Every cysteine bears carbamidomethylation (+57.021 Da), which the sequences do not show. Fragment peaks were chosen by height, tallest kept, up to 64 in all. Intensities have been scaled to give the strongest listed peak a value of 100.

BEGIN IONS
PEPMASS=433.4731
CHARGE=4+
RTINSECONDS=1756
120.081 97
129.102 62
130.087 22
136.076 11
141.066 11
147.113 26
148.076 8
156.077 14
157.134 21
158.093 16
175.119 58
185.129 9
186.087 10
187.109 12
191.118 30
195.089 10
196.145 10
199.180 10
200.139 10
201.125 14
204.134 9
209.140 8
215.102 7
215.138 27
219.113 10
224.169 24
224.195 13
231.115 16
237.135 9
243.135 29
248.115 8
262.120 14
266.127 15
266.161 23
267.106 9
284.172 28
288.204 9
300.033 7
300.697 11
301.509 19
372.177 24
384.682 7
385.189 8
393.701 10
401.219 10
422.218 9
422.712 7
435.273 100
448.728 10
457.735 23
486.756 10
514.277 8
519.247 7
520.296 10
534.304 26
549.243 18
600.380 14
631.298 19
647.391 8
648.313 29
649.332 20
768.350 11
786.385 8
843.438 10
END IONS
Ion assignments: y1 +K at 147.11, y2 +H at 284.17, y4 +HV at 520.30, y6++ +HE at 393.70, y7++ +G at 422.22, y8++ +A at 457.74, y9++ +L at 514.28, b2 +IE at 243.14, b3 +E at 372.18, b4 +F at 519.25, y1-H2O at 129.10, y1-NH3 at 130.09, y2-H2O at 266.16, y6-NH3++ at 385.19, y8-H2O++ at 448.73, a2 at 215.14, internal AGH at 266.13, immonium F at 120.08
Ranking: {"IEEFNALAGHEHVHK": 0.99}
Modified residues: none
Elemental formula: C77H115N23O23
Calculated monoisotopic mass: 1729.8536 Da
Error: +5.6 ppm
Matched intensity: 38%
Bond coverage: 10 of 14
From protein: Adenylosuccinate lyase (purB, A0ABY6I271)
Observed mass: 1729.863 Da

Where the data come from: Source species: Streptomyces peucetius subsp. caesius. The digest was prepared with trypsin. The peptide ions were fragmented by HCD; the mass spectrometer was Q Exactive HF.